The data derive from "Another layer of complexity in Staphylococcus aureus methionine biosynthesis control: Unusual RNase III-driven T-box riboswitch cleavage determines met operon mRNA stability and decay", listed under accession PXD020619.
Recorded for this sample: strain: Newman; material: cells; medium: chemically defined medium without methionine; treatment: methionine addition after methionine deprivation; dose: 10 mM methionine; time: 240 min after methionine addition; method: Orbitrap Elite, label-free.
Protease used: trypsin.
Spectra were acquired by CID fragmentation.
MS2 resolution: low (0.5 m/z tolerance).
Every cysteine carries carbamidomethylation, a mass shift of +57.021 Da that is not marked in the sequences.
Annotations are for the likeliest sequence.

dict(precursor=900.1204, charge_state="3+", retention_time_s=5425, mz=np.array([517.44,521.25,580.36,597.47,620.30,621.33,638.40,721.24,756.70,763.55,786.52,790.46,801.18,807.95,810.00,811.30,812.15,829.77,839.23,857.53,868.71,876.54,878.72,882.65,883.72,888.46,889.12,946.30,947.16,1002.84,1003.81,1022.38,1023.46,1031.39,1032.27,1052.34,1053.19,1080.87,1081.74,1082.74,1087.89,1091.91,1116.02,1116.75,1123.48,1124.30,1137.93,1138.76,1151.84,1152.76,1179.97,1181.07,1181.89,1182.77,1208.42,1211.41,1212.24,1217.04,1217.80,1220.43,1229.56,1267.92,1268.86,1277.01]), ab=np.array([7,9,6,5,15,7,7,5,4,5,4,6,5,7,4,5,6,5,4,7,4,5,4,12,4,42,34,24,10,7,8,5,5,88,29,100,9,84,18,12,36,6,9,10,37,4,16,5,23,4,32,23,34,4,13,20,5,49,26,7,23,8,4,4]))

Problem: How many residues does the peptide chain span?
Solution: The peptide has 25 residues.

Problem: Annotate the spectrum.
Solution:
| m/z | ion |
|---|---|
| 517.44 | y4 |
| 763.55 | y6 |
| 876.54 | y7 |
| 1151.84 | y10 |
| 946.30 | y17++ |
| 1031.39 | y19++ |
| 1080.87 | y20++ |
| 1137.93 | y21++ |
| 1217.04 | y23++ |
| 638.40 | b6 |
| 810.00 | b16++ |
| 521.25 | b5-H2O |
| 620.30 | b6-H2O |
| 790.46 | b8-H2O |
| 1229.56 | b12-NH3 |
| 1267.92 | b24-H2O++ |
| 1152.76 | y10 isotope |

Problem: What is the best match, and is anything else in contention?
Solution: EHASNVGISTHLETAAGFLMDKEIK, 0.99